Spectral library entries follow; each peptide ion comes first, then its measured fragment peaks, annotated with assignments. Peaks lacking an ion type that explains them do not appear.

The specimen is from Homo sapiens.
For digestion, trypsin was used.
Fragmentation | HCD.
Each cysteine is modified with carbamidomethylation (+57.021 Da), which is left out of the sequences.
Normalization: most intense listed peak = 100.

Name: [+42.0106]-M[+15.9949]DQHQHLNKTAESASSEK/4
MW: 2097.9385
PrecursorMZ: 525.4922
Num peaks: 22
129.102 100 y1-18
130.086 29 y1-17
147.113 56 y1
162.059 9 a1
190.054 92 b1
363.189 21 y3
450.219 61 y4
509.493 52 p-64^4+
509.743 77 p-64^4+ iso1
520.991 24 p-18^4+
521.259 33 y5
550.578 9 b14^3+
556.279 21 y15^3+
556.611 24 y15^3+ iso1
576.281 11 y11^2+
590.286 9 y6-18
608.289 67 y6
637.306 88 y17^3+
701.356 9 y13^2+
737.331 37 y7
808.368 31 y8
909.415 22 y9
Probability: 0.99

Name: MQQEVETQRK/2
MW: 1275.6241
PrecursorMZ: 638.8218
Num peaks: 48
129.103 3 y1-18
130.087 3 y1-17
147.113 3 y1
212.104 3 internal TQ-18
229.119 2 internal EV
230.115 2 internal TQ
232.112 4 a2
240.098 8 internal QE-18
243.080 21 b2-17
257.125 5 internal QQ
258.109 11 internal QE
260.107 61 b2
303.215 7 y2
357.177 5 internal QEV
368.159 2 internal QQE-18
370.151 2 b3-18
371.139 4 b3-17
380.718 3 y6^2+
386.168 3 internal QQE
388.166 19 b3
431.275 8 y3
489.215 2 a4
500.184 4 b4-17
500.264 17 y8-18^2+
500.760 29 y8-17^2+
509.272 19 y8^2+
517.209 15 b4
532.322 34 y4
557.260 4 b9-17^2+
564.296 20 y9-18^2+
564.790 38 y9-17^2+
573.302 15 y9^2+
588.283 2 a5
616.281 3 b5
629.814 8 p-18^2+
630.311 9 p-17^2+
643.356 5 y5-18
644.344 5 y5-17
661.365 53 y5
742.419 2 y6-18
760.433 55 y6
889.472 62 y7
999.524 13 y8-18
1000.510 27 y8-17
1017.535 100 y8
1128.573 7 y9-17
1130.534 4 b9
1145.595 6 y9
Probability: 0.99

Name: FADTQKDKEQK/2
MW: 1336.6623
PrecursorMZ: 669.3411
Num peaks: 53
101.072 5 Imm-Q
102.056 2 Imm-E
120.081 85 Imm-F
129.103 100 y1-18
130.087 13 y1-17
147.113 20 y1
189.087 3 internal DT-28
191.119 42 a2
216.135 12 internal KD-28
217.083 7 internal DT
219.114 27 b2
230.115 2 internal TQ
244.130 2 internal KD
257.162 15 y2-18
258.146 26 y2-17
275.173 19 y2
334.141 15 b3
386.207 11 y3-18
404.216 7 y3
417.179 4 b4-18
435.190 8 b4
473.237 2 internal DTQK
493.766 3 y8-18^2+
502.774 16 y8^2+
523.254 4 b9-18^2+
532.314 21 y4
551.279 3 y9-18^2+
551.777 12 y9-17^2+
560.289 16 y9^2+
586.797 9 y10-18^2+
587.292 6 b10-18^2+
595.806 14 y10^2+
596.306 17 y10^2+ iso1
629.325 8 y5-18
630.317 3 y5-17
647.336 18 y5
660.335 25 p-18^2+
660.833 31 p-17^2+
758.406 3 y6-17
775.436 25 y6
788.371 3 b7-18
789.354 3 b7-17
806.369 17 b7
886.464 7 y7-17
903.490 7 y7
934.456 6 b8
1004.536 10 y8
1045.499 15 b9-18
1063.503 8 b9
1101.556 3 y9-18
1102.557 6 y9-17
1119.570 14 y9
1191.585 4 b10
Probability: 0.99

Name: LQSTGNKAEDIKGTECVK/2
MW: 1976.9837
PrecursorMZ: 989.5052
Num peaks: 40
101.071 6 Imm-Q
129.103 38 y1-18
130.087 6 y1-17
147.113 8 y1
225.125 24 b2-17
242.151 61 b2
246.183 9 y2
329.183 10 b3
406.216 47 y3
412.219 7 b4-18
535.254 9 y4
636.305 7 y5
675.313 25 y6-18
693.325 91 y6
729.390 24 b7
774.892 13 y14^2+
775.393 22 y14^2+ iso1
800.428 13 b8
816.411 17 y15-18^2+
821.416 46 y7
825.421 23 y15^2+
859.924 7 y16-18^2+
860.427 26 y16-17^2+
868.926 46 y16^2+
869.432 91 y16^2+ iso1
907.931 9 b17-17^2+
916.447 31 b17^2+
924.452 9 y17-17^2+
929.460 24 b9
934.504 87 y8
980.497 49 p-18^2+
980.995 100 p-17^2+
1044.502 69 b10
1049.531 27 y9
1157.585 22 b11
1178.576 36 y10
1249.617 51 y11
1285.666 11 b12
1377.690 21 y12
1736.854 21 y16
Probability: 0.99

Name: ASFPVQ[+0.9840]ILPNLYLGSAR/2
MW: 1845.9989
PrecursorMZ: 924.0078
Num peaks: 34
120.081 9 Imm-F
169.133 9 internal PV-28
175.119 2 y1
197.129 7 internal PV
243.134 1 internal Q[+0.9840]I
288.134 5 b3-18
325.184 1 internal LPN
326.170 24 internal PVQ[+0.9840]
390.211 4 y4
403.198 3 b4
439.254 23 internal PVQ[+0.9840]I
473.239 3 internal FPVQ[+0.9840]
495.771 2 y9^2+
503.293 2 y5
552.336 7 internal PVQ[+0.9840]IL
613.301 3 b6-18
631.306 2 b6
666.358 4 y6
726.379 3 b7-18
744.390 2 b7
771.433 5 y14^2+
839.467 2 b8-18
844.969 3 y15^2+
893.477 2 y8
973.508 3 y9-17
990.534 100 y9
1103.617 36 y10
1216.703 20 y11
1327.732 2 y12-18
1328.729 2 y12-17
1345.745 19 y12
1444.817 6 y13
1541.861 9 y14
1542.864 10 y14 iso1
Probability: 0.99

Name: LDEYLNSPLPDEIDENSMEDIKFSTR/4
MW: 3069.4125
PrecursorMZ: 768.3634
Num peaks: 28
102.056 27 Imm-E
104.054 31 Imm-M
120.082 100 Imm-F
136.076 89 Imm-Y
175.120 50 y1
201.125 35 a2
229.119 35 b2
342.130 51 internal PDE
358.162 30 b3
363.201 24 y3
408.142 16 internal DEY
510.271 47 y4
521.227 20 b4
634.314 17 b5
638.366 41 y5
675.978 42 y17^3+
728.841 22 y12^2+
786.355 53 y13^2+
835.395 28 b7
842.898 20 y14^2+
843.402 24 y14^2+ iso1
866.477 32 y7
907.428 20 y15^2+
978.485 17 y8-17
995.517 29 y8
1013.459 54 y17^2+
1126.555 19 y9
1213.588 20 y10
Probability: 0.99